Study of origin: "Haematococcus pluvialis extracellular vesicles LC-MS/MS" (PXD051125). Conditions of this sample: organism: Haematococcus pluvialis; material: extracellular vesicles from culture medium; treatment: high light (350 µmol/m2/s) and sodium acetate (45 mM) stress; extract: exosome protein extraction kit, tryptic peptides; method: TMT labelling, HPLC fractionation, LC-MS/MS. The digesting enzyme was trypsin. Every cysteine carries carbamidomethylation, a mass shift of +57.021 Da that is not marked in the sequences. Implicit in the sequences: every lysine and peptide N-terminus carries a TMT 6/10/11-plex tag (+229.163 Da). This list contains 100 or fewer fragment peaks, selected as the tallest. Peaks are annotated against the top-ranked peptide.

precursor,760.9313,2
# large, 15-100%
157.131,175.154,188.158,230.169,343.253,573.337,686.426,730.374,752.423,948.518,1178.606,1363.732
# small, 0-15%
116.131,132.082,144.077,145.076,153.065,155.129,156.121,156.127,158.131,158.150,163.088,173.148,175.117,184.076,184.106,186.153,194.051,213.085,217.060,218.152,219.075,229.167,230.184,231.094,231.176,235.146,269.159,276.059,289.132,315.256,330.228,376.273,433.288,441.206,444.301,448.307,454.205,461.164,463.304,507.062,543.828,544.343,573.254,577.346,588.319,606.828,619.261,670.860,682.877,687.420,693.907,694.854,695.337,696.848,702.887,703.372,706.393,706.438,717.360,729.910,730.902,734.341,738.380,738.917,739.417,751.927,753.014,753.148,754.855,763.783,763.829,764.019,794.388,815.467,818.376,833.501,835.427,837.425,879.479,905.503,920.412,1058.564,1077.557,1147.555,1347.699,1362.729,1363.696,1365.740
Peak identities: 376.273 is y1, 463.304 is y2, 577.346 is y3, 706.393 is y4, 835.427 is y5, 948.518 is y6, 1077.557 is y7, 1178.606 is y8, 343.253 is b1, 444.301 is b2, 573.337 is b3, 686.426 is b4, 815.467 is b5, 1058.564 is b7, 315.256 is a1, 751.927 is prec-H2O(2+), 752.423 is prec-NH3(2+), 230.169 is cleaved tag
Putative peptide: LTELEENSK
Assignment confidence: 0.99
Alternatives: none found
PTMs: only the fixed ones
Elemental formula: C60[13C]8H115N13[15N]2O23
Precursor mass error: -1.2 ppm
Share of listed intensity explained: 42%
Backbone bonds with an ion: 8 of 8
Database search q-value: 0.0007
Protein match: Mu1-adaptin (HaLaN_06750, A0A699YPU0)
Protein positions: 37-45
Stretches of unproven order: none